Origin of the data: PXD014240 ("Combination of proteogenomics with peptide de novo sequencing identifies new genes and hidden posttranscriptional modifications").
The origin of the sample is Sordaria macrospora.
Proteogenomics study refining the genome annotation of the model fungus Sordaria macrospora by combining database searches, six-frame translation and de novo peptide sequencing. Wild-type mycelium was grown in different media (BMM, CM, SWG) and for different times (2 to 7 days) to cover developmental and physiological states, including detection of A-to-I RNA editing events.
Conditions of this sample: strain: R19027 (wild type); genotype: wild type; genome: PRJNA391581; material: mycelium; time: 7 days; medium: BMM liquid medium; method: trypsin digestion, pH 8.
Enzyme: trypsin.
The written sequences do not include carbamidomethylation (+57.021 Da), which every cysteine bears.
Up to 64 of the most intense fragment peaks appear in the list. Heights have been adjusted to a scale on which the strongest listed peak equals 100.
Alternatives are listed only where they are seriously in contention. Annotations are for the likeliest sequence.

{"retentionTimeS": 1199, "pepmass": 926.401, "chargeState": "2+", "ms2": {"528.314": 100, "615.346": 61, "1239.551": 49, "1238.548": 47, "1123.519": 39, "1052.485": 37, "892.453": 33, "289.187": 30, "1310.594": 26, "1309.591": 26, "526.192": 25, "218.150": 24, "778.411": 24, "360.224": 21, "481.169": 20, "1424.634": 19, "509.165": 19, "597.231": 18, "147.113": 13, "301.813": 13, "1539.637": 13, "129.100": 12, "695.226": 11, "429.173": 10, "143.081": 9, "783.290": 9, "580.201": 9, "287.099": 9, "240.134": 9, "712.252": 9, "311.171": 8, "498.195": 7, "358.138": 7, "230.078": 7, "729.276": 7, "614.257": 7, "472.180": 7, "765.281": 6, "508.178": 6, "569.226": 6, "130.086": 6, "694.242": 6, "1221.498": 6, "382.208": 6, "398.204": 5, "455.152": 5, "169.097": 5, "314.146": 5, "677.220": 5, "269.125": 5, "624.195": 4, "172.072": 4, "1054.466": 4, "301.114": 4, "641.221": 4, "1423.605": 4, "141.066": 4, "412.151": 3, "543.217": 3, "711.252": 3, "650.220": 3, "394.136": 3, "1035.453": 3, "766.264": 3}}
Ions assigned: y6 528.314 | y7 615.346 | y12 13C 1239.551 | y12 1238.548 | y11 1123.519 | y10 1052.485 | y9 892.453 | y3 289.187 | y13 13C 1310.594 | y13 1309.591 | b6-NH3 526.192 | y2 218.150 | y8 778.411 | y4 360.224 | b7-NH3 597.231 | y1 147.113 | b5 429.173 | b2 143.081 | b9-NH3 783.290 | int GND 287.099 | int PAA 240.134 | b8-NH3 712.252 | int PAAA 311.171 | int AGND 358.138 | int ND 230.078 | b8 729.276 | b7 614.257 | y1-NH3 130.086 | int PAAAA 382.208 | int PA 169.097 | b4 314.146 | int GN 172.072 | int DNA 301.114 | b5-NH3 412.151 | b6 543.217 | y10-NH3 1035.453
Shortlist:
#1 AAGNDNADACNYSPAAAAK (confidence 99%)
Formula: C74H114N24O30S; Calculated monoisotopic mass: 1850.7853 Da; Backbone bonds with an ion: 15 of 18; Neutral mass: 1850.787 Da; Cleavage: one end was not made by the enzyme